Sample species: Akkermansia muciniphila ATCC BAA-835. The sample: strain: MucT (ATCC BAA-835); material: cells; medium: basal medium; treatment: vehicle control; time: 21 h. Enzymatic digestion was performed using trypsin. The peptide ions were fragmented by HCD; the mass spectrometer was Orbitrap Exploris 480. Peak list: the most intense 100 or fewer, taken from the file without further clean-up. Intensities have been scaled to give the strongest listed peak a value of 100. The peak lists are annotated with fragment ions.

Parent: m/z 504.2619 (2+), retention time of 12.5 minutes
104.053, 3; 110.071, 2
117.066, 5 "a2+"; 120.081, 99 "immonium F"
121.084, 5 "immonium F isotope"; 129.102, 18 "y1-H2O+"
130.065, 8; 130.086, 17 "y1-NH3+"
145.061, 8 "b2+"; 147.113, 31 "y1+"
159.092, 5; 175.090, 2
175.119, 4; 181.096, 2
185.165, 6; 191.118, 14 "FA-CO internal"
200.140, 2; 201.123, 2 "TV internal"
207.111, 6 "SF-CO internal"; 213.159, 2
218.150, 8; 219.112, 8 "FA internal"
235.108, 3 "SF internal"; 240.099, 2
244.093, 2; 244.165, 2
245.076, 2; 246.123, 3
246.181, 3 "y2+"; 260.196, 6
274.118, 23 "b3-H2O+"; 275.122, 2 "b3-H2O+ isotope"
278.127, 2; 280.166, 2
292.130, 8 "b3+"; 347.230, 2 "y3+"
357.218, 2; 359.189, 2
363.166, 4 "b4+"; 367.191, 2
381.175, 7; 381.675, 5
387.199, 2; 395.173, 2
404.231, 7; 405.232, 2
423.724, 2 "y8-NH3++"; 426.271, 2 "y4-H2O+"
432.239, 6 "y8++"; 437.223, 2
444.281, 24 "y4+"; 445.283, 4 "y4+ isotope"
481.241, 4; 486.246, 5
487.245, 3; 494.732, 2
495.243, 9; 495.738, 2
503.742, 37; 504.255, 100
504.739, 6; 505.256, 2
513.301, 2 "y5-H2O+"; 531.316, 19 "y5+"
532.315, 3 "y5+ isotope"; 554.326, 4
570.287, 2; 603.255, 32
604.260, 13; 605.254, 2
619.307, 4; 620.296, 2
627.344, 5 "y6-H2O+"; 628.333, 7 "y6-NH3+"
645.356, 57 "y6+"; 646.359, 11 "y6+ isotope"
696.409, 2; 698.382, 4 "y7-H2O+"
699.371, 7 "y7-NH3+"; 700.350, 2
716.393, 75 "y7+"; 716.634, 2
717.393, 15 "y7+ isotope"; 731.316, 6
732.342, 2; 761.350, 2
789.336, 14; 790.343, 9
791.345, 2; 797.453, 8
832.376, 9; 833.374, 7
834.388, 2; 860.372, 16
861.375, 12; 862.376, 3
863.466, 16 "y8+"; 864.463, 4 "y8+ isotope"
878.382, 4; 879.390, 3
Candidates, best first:
- GSFANSPTVK - secure, 99%
Formula: C44H70N12O15; Calculated mass: 1006.5084 Da; Precursor error: +0.9 ppm; Explained intensity: 55%; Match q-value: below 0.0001; Source protein: Sulfate transporter/antisigma-factor antagonist STAS (Amuc_1122, B2UR63); Measured neutral mass: 1006.509 Da
Probably co-isolated: AMREDWAK, charge 2, m/z 503.74; its peaks: y2+ = 218.150; b3+ = 359.189; y3+ = 404.231; b5+ = 603.255; b6+ = 789.336; b7+ = 860.372